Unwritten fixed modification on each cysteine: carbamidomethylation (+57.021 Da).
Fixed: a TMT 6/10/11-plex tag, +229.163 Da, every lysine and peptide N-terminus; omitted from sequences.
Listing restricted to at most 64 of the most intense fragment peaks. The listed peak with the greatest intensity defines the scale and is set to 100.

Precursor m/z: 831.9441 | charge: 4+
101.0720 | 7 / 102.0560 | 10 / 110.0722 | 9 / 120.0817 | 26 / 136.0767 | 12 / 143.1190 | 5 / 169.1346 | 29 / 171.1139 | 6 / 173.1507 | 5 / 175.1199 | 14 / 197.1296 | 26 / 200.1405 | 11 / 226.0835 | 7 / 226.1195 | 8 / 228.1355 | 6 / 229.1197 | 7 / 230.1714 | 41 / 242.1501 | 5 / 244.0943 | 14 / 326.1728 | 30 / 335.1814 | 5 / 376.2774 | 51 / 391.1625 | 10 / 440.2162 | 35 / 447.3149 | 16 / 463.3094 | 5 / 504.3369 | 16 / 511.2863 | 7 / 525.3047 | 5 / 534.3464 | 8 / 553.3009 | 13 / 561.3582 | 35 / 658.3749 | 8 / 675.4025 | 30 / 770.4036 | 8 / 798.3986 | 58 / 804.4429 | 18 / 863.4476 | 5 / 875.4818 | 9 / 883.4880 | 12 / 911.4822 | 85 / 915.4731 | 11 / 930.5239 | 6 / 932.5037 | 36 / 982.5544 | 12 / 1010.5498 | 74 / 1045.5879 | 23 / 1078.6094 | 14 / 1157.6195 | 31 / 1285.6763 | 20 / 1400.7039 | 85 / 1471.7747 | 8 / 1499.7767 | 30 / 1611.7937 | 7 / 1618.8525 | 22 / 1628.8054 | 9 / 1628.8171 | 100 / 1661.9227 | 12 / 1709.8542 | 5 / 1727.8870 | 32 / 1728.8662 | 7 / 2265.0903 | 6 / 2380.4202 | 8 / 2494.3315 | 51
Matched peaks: 101.07 is immonium Q; 102.06 is immonium E; 110.07 is immonium H; 120.08 is immonium F; 143.12 is internal LG-CO; 169.13 is internal VP-CO; 171.11 is internal LG; 197.13 is internal VP; 200.14 is internal NI-CO; 228.14 is internal NI; 229.12 is internal VE; 230.17 is tag ion; 242.15 is internal LGA; 244.09 is internal QD; 326.17 is b5-H2O++; 335.18 is b5++; 376.28 is y1; 391.16 is internal FQD; 440.22 is internal PVEN; 447.31 is y2; 504.34 is y3; 511.29 is b3; 553.30 is internal PVENI; 561.36 is y4; 658.37 is y5-NH3; 675.40 is y5; 770.40 is a6; 798.40 is b6; 804.44 is y6; 875.48 is y7; 883.49 is a7; 911.48 is b7; 915.47 is y8-NH3; 932.50 is y8; 982.55 is a8; 1010.55 is b8; 1045.59 is y9; 1157.62 is b9; 1285.68 is b10; 1400.70 is b11; 1471.77 is a12; 1499.78 is b12; 1611.79 is b13-NH3; 1628.82 is b13; 1727.89 is b14
Top candidate: GSHTGELVFQDVEVPVENILGAENGGAK
ID confidence: high
Other contenders: -
Formula: C140[13C]8H236N36[15N]2O48
Calculated mass: 3323.7403 Da
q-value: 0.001

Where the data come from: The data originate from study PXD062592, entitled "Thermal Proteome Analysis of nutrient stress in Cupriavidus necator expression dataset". This sample is of Cupriavidus necator H16 origin. The sample: strain: H16; material: cells. The sample was digested using trypsin. These spectra were measured on Q Exactive. Fragments with a clear isotope pattern were recalculated as singly charged ions.